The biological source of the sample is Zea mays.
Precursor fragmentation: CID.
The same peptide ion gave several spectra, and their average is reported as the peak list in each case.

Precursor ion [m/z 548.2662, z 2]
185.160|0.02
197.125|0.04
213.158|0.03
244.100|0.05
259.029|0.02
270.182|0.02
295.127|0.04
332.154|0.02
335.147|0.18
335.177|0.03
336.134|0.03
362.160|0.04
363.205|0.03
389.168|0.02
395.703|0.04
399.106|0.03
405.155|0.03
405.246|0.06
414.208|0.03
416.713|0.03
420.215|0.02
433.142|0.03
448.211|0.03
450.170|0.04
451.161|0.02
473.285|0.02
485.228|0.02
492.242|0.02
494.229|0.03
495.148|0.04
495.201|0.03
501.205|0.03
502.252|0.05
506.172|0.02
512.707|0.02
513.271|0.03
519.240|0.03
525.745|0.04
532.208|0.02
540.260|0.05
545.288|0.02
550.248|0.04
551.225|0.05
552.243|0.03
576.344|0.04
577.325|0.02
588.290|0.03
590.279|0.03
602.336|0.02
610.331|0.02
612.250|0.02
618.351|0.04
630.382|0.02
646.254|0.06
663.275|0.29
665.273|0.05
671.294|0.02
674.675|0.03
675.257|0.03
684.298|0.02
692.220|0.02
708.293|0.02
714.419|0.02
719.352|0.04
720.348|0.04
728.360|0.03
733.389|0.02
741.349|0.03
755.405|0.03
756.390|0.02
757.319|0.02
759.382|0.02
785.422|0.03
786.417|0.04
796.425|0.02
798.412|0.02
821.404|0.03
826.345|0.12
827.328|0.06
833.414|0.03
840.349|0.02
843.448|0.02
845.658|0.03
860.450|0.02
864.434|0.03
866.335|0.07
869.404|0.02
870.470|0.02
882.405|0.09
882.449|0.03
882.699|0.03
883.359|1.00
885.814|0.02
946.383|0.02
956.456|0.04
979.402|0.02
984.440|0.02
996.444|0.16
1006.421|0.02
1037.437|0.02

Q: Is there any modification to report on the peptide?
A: Yes. What should be reported: carbamidomethylation on C8.

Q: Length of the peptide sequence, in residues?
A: Length: 9 residues.

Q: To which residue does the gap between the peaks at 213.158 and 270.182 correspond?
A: The gap is 57.024, which matches glycine (G), residue mass 57.021.

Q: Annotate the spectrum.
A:
| m/z | ion |
|---|---|
| 185.160 | a2 |
| 213.158 | b2 |
| 270.182 | b3 |
| 332.154 | y5²⁺ |
| 335.147 | y2 |
| 405.155 | y6-NH3²⁺ |
| 433.142 | y3-NH3 |
| 448.211 | internal-LGYN |
| 450.170 | y3 |
| 532.208 | y4-NH3 |
| 646.254 | y5-NH3 |
| 663.275 | y5 |
| 826.345 | y6 |
| 866.335 | y7-NH3 |
| 883.359 | y7 |
| 979.402 | y8-NH3 |
| 996.444 | y8 |

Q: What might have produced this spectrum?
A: VLGYNVDC(cam)R [99%]